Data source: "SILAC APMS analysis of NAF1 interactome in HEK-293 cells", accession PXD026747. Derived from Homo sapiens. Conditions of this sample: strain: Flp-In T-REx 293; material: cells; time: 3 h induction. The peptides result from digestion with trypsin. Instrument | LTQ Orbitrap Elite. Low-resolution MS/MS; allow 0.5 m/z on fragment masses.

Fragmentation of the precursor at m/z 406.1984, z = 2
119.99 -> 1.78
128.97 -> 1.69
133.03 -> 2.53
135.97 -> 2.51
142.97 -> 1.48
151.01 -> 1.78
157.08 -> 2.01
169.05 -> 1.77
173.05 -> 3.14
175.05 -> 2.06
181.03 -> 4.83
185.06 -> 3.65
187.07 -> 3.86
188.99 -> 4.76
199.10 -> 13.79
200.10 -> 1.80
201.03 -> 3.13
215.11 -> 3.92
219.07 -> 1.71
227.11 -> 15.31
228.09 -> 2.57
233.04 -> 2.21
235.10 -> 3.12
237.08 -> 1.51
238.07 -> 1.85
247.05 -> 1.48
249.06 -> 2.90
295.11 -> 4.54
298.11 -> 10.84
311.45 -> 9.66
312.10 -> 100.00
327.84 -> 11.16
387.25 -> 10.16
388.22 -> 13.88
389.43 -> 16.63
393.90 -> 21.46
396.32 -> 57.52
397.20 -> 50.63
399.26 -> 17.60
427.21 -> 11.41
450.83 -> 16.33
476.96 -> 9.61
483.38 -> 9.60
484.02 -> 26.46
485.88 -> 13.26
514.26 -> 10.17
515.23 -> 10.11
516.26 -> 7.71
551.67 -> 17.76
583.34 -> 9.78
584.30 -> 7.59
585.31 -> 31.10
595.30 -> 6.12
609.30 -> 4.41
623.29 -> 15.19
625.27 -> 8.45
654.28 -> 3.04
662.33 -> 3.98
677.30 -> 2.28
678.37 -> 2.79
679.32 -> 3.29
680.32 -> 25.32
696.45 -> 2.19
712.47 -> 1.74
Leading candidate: MPPASM[Oxidation]R[Label:13C(6)] [fair]; else M[Oxidation]PPASMR[Label:13C(6)] [speculative]
Positional isomers that this scan does not fully resolve.
Fragment ions, taking the likeliest candidate: b5 at 484.02; y6 at 680.32; y2 at 327.84; a3 at 298.11; y5 at 583.34; y1 at 181.03; y6-H2O at 662.33; a2 at 201.03